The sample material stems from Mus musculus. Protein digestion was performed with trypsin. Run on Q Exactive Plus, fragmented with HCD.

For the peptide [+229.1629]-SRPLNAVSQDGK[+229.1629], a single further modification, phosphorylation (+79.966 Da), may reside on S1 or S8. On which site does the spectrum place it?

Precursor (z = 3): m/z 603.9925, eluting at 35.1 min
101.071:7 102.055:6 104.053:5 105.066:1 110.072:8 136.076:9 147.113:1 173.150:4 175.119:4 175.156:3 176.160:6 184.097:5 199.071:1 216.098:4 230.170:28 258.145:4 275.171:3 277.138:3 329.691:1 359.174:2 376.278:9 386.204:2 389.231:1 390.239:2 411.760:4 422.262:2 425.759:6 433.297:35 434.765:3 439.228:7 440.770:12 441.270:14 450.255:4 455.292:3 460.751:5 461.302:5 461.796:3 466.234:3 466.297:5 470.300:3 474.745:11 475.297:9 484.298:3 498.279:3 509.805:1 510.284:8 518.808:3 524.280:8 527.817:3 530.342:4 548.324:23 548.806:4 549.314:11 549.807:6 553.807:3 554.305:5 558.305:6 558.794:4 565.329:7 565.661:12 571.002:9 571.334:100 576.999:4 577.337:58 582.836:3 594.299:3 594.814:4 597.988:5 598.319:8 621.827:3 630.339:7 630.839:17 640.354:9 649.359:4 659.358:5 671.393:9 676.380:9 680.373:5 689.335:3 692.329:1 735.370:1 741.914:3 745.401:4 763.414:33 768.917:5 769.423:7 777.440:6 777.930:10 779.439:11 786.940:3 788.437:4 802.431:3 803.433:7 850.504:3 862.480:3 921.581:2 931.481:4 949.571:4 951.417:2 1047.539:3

The residue carrying it is S1: [+229.1629]-S[+79.9663]RPLNAVSQDGK[+229.1629]. The assignment to S1 agrees with b6²⁺ at 474.745, b7²⁺ at 524.280 and b4 at 763.414, while the assignment to S8 does not.

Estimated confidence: almost certain, 99%
Ions assigned: 376.28: y1; 433.30: y2; 548.32: y3; 676.38: y4; 862.48: y6; 277.14: b2²⁺; 763.41: b4; 439.23: b5²⁺; 474.75: b6²⁺; 1047.54: b7; 524.28: b7²⁺; 689.34: b10²⁺; 659.36: y4-NH3; 329.69: y4-H2O²⁺; 455.29: b2-H3PO4; 745.40: b4-H2O; 390.24: b5-H3PO4²⁺; 850.50: b6-H3PO4; 425.76: b6-H3PO4²⁺; 466.23: b6-NH3²⁺; 949.57: b7-H3PO4; 475.30: b7-H3PO4²⁺; 518.81: b8-H3PO4²⁺; 558.79: b8-H2O²⁺; 582.84: b9-H3PO4²⁺; 640.35: b10-H3PO4²⁺; 571.33: precursor-H3PO4³⁺; 597.99: precursor-H2O³⁺; 598.32: precursor-NH3³⁺; 216.10: SQ internal; 258.15: AVS internal; 386.20: AVSQ internal; 101.07: immonium Q; 230.17: tag ion